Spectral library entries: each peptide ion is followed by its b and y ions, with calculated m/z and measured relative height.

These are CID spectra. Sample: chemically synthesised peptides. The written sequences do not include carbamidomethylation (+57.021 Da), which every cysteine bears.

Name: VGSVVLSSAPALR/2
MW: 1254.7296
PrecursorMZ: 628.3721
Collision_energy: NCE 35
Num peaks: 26
244.129 18 b(3)
288.203 12 y(2)
343.198 91 b(4)
351.201 8 y(7)^2
359.240 11 y(3)
442.266 167 b(5)
456.293 999 y(4)
457.277 112 y(9)^2
506.811 15 y(10)^2
527.330 502 y(5)
550.327 18 y(11)^2
555.350 264 b(6)
578.838 19 y(12)^2
614.362 448 y(6)
642.382 53 b(7)
701.394 885 y(7)
729.414 113 b(8)
800.451 336 b(9)
814.478 683 y(8)
897.504 12 b(10)
913.547 332 y(9)
968.541 4 b(11)
1012.615 17 y(10)
1081.625 41 b(12)
1099.647 5 y(11)
1156.668 6 y(12)

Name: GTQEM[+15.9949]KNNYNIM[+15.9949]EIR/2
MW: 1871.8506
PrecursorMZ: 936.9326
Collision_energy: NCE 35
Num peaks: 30
288.203 72 y(2)
403.179 8 b(7)^2
416.178 32 b(4)
417.246 63 y(3)
460.201 2 b(8)^2
563.213 41 b(5)
564.281 133 y(4)
655.830 23 y(10)^2
677.365 67 y(5)
691.308 36 b(6)
728.813 30 b(12)^2
729.347 182 y(11)^2
791.408 185 y(6)
793.869 75 y(12)^2
805.351 56 b(7)
857.898 62 y(13)^2
908.422 22 y(14)^2
919.394 999 b(8)
954.471 126 y(7)
1068.514 135 y(8)
1082.457 65 b(9)
1182.557 319 y(9)
1196.500 47 b(10)
1309.584 77 b(11)
1310.652 160 y(10)
1456.620 22 b(12)
1457.688 70 y(11)
1585.662 29 b(13)
1586.730 57 y(12)
1698.746 54 b(14)

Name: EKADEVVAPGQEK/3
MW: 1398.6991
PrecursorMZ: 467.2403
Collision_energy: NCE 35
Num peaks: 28
147.113 6 y(1)
165.095 1 b(3)^2
231.121 1 y(4)^2
258.145 16 b(2)
276.155 8 y(2)
279.648 406 y(5)^2
315.166 330 y(6)^2
329.182 18 b(3)
336.664 60 b(6)^2
364.701 191 y(7)^2
386.198 213 b(7)^2
404.214 21 y(3)
414.235 51 y(8)^2
421.716 507 b(8)^2
444.209 42 b(4)
461.235 122 y(4)
478.756 5 y(9)^2
536.269 3 y(10)^2
558.288 943 y(5)
573.251 27 b(5)
627.304 21 b(12)^2
629.325 999 y(6)
672.320 189 b(6)
728.394 106 y(7)
771.388 156 b(7)
827.462 1 y(8)
842.425 95 b(8)
1071.532 1 y(10)

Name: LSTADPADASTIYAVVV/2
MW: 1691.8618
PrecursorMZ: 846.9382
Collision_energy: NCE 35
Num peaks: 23
302.171 26 b(3)
316.223 35 y(3)
373.208 33 b(4)
387.260 77 y(4)
488.235 215 b(5)
550.324 551 y(5)
585.288 24 b(6)
656.325 80 b(7)
663.408 95 y(6)
764.455 142 y(7)
771.352 338 b(8)
851.487 3 y(8)
922.524 105 y(9)
929.421 222 b(10)
1030.469 126 b(11)
1037.551 30 y(10)
1108.589 30 y(11)
1143.553 999 b(12)
1205.641 143 y(12)
1306.616 182 b(13)
1320.668 34 y(13)
1377.653 347 b(14)
1476.722 739 b(15)

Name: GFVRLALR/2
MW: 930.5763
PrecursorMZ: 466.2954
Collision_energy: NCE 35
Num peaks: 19
175.119 506 y(1)
205.097 148 b(2)
287.179 10 b(5)^2
288.203 132 y(2)
304.166 53 b(3)
314.716 45 y(5)^2
322.698 30 b(6)^2
359.240 236 y(3)
364.250 108 y(6)^2
379.240 8 b(7)^2
437.785 102 y(7)^2
460.267 202 b(4)
472.324 378 y(4)
573.351 75 b(5)
628.425 50 y(5)
644.388 382 b(6)
727.494 5 y(6)
757.472 999 b(7)
874.562 1 y(7)

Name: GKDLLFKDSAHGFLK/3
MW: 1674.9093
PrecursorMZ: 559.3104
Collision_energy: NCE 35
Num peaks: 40
186.124 62 b(2)
204.136 28 y(3)^2
260.197 48 y(2)
264.163 5 b(5)^2
301.151 119 b(3)
301.176 119 y(5)^2
336.695 12 y(6)^2
337.697 17 b(6)^2
380.211 96 y(7)^2
401.745 154 b(7)^2
407.265 22 y(3)
414.235 71 b(4)
437.725 51 y(8)^2
459.258 89 b(8)^2
464.287 139 y(4)
501.772 160 y(9)^2
502.774 86 b(9)^2
527.319 158 b(5)
538.293 423 b(10)^2
575.306 197 y(10)^2
601.346 111 y(5)
606.822 95 b(11)^2
631.848 192 y(11)^2
635.333 44 b(12)^2
672.383 82 y(6)
674.387 186 b(6)
688.390 322 y(12)^2
708.867 85 b(13)^2
745.904 999 y(13)^2
759.415 99 y(7)
765.409 387 b(14)^2
802.482 42 b(7)
809.951 17 y(14)^2
874.442 126 y(8)
917.509 52 b(8)
1002.537 29 y(9)
1004.541 30 b(9)
1075.578 14 b(10)
1149.605 11 y(10)
1262.689 3 y(11)

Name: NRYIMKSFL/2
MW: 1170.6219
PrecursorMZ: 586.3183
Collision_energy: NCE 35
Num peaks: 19
271.151 60 b(2)
274.153 1 b(4)^2
279.170 182 y(2)
313.173 7 y(5)^2
366.202 39 y(3)
403.721 49 b(6)^2
434.215 85 b(3)
447.237 372 b(7)^2
451.246 14 y(7)^2
494.297 236 y(4)
520.771 547 b(8)^2
547.299 419 b(4)
625.338 131 y(5)
678.339 687 b(5)
738.422 16 y(6)
806.434 999 b(6)
893.466 153 b(7)
901.485 49 y(7)
1040.535 9 b(8)

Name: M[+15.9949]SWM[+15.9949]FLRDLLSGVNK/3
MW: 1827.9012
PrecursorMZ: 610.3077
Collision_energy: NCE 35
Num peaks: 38
209.126 14 y(4)^2
235.075 87 b(2)
252.642 13 y(5)^2
261.156 100 y(2)
309.184 36 y(6)^2
360.224 43 y(3)
365.727 31 y(7)^2
417.246 247 y(4)
421.154 105 b(3)
423.240 25 y(8)^2
492.725 103 b(7)^2
501.291 371 y(9)^2
504.278 874 y(5)
550.239 389 b(8)^2
557.833 215 y(10)^2
568.189 172 b(4)
617.362 464 y(6)
631.367 420 y(11)^2
663.323 328 b(10)^2
704.884 595 y(12)^2
706.839 220 b(11)^2
715.258 86 b(5)
730.446 125 y(7)
735.349 70 b(12)^2
784.884 243 b(13)^2
797.924 999 y(13)^2
828.342 110 b(6)
841.440 441 y(14)^2
841.905 441 b(14)^2
845.473 134 y(8)
984.443 24 b(7)
1001.574 15 y(9)
1099.470 46 b(8)
1114.658 2 y(10)
1212.554 24 b(9)
1261.726 2 y(11)
1325.638 6 b(10)
1469.692 3 b(12)

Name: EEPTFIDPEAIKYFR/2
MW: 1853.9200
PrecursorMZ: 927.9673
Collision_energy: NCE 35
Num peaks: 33
259.092 1 b(2)
322.187 9 y(2)
356.145 3 b(3)
457.193 15 b(4)
485.251 41 y(3)
512.285 39 y(8)^2
604.261 31 b(5)
613.346 76 y(4)
626.340 12 y(10)^2
699.874 83 y(11)^2
717.345 58 b(6)
726.430 28 y(5)
750.398 11 y(12)^2
767.377 2 b(13)^2
797.467 59 y(6)
798.925 445 y(13)^2
832.372 102 b(7)
840.911 3 b(14)^2
926.509 1 y(7)
929.425 1 b(8)
1023.562 999 y(8)
1058.468 8 b(9)
1129.505 9 b(10)
1138.589 386 y(9)
1242.589 19 b(11)
1251.673 178 y(10)
1370.684 5 b(12)
1398.742 46 y(11)
1499.789 15 y(12)
1533.747 4 b(13)
1596.842 18 y(13)
1680.816 8 b(14)
1725.885 1 y(14)

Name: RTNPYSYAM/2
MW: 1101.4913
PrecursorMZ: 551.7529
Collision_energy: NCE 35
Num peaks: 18
221.095 115 y(2)
235.130 21 b(4)^2
258.156 5 b(2)
316.661 3 b(5)^2
360.177 1 b(6)^2
372.199 84 b(3)
384.159 78 y(3)
441.709 123 b(7)^2
469.252 36 b(4)
471.191 70 y(4)
477.227 999 b(8)^2
632.315 89 b(5)
634.254 12 y(5)
719.347 113 b(6)
731.307 71 y(6)
845.350 5 y(7)
882.410 298 b(7)
953.448 523 b(8)

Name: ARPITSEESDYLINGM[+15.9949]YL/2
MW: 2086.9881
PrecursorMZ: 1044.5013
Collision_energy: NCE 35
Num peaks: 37
295.165 9 y(2)
325.198 2 b(3)
438.282 24 b(4)
442.201 24 y(3)
486.243 16 b(9)^2
499.222 43 y(4)
539.330 30 b(5)
613.265 177 y(5)
625.288 8 b(11)^2
626.362 20 b(6)
726.349 156 y(6)
738.372 21 b(13)^2
755.405 68 b(7)
795.394 15 b(14)^2
823.905 54 b(15)^2
839.433 168 y(7)
884.447 134 b(8)
897.422 284 b(16)^2
971.479 125 b(9)
978.954 328 b(17)^2
1002.496 136 y(8)
1086.506 232 b(10)
1117.523 25 y(9)
1204.555 54 y(10)
1249.570 351 b(11)
1333.598 30 y(11)
1362.654 513 b(12)
1462.641 13 y(12)
1475.738 999 b(13)
1549.673 29 y(13)
1589.781 222 b(14)
1646.802 52 b(15)
1650.720 27 y(14)
1763.804 1 y(15)
1793.837 19 b(16)
1860.857 90 y(16)
1956.901 1 b(17)

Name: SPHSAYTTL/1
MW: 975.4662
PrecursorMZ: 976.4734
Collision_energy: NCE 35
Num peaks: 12
322.151 5 b(3)
334.197 3 y(3)
409.183 8 b(4)
480.220 24 b(5)
497.261 3 y(4)
568.298 8 y(5)
643.283 117 b(6)
655.330 16 y(6)
744.331 86 b(7)
792.389 999 y(7)
845.379 122 b(8)
889.441 4 y(8)